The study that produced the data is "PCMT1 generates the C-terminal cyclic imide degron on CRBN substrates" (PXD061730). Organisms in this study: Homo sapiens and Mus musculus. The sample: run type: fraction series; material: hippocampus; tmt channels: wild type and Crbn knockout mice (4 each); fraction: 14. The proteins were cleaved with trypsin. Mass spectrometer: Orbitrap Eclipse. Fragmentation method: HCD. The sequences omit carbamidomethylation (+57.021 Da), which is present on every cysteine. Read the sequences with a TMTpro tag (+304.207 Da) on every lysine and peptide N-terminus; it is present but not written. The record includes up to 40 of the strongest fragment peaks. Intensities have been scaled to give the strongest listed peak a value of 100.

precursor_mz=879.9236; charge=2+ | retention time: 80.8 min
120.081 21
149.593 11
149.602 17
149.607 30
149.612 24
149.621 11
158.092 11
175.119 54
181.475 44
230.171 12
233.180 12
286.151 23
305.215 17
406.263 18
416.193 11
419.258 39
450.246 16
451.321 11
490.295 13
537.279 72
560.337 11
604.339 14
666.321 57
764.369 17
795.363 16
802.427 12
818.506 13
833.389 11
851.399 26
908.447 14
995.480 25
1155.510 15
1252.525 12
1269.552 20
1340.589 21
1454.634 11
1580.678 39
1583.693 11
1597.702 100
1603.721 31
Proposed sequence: NANCSIEESFQR, almost certain
Precursor mass error: -0.1 ppm
Share of listed intensity explained: 54%
Backbone bonds with an ion: 10 of 11
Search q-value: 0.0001
Protein match: Hydroxymethylglutaryl-CoA lyase, mitochondrial (Hmgcl, P38060)
Protein's organism: Mus musculus
Precursor neutral mass: 1757.833 Da
Residues the ladder does not order: F10-Q11
Matched peaks: y4+ (537.279), y5+ (666.321), y1+ (175.119), b1+ (419.258), b5+ (851.399), y8+ (995.480), y2-NH3+ (286.151), immonium F (120.081), y11+ (1340.589), y10+ (1269.552), whole tag (305.215), b4+ (764.369), y6+ (795.363), y3+ (450.246), y9+ (1155.510), b3+ (604.339), y7+ (908.447), b2+ (490.295), y10-NH3+ (1252.525), y1-NH3+ (158.092), b5-H2O+ (833.389)